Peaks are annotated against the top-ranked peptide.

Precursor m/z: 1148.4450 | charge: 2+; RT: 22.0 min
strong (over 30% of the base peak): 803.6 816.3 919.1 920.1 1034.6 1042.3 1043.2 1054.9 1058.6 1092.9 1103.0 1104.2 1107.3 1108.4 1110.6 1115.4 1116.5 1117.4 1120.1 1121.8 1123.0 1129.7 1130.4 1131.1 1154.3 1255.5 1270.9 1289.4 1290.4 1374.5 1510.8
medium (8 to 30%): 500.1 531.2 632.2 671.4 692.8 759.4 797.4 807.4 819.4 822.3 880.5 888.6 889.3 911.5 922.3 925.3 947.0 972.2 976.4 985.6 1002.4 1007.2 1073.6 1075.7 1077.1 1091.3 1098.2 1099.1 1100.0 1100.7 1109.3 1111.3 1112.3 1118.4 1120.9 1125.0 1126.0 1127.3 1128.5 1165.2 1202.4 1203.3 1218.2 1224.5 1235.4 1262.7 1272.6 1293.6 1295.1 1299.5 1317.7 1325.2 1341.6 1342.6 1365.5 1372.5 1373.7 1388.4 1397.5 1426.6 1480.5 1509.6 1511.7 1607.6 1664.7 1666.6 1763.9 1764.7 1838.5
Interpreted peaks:
816.3,y6
1042.3,y8 +PE
1202.4,y9 +C(cam)
1289.4,y10 +S
1388.4,y11 +V
1664.7,y13 +M(ox)E
1034.6,y16(2+) +KC(cam)D
632.2,b5
1480.5,b12
500.1,b4-NH3
759.4,y5 or y12(2+)
1043.2,y8 M+1
1290.4,y10 M+1
Putative peptide: EVKC(cam)DM(ox)EVSC(cam)PEGYTC(cam)C(cam)R (90%)
Mods: carbamidomethylation on C4, oxidation on M6, carbamidomethylation on C10, carbamidomethylation on C16 and carbamidomethylation on C17; Elemental formula: C89H142N26O35S5; Error: +0.9 ppm; Cleavages seen: 7 of 17; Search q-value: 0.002; Protein match: Progranulin (Grn, P28798)

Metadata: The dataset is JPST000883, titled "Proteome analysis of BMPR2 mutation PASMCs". The sample originates from Mus musculus. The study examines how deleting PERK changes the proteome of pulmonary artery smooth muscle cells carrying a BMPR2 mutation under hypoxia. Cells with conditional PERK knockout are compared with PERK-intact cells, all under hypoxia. Experimental condition: material: pulmonary artery smooth muscle cells; genotype: BMPR2 mutant, PERK conditional knockout; treatment: hypoxia. Proteins were cut into peptides with trypsin. The peptides were measured on Orbitrap Fusion ETD. Low-resolution MS/MS; allow 0.5 m/z on fragment masses.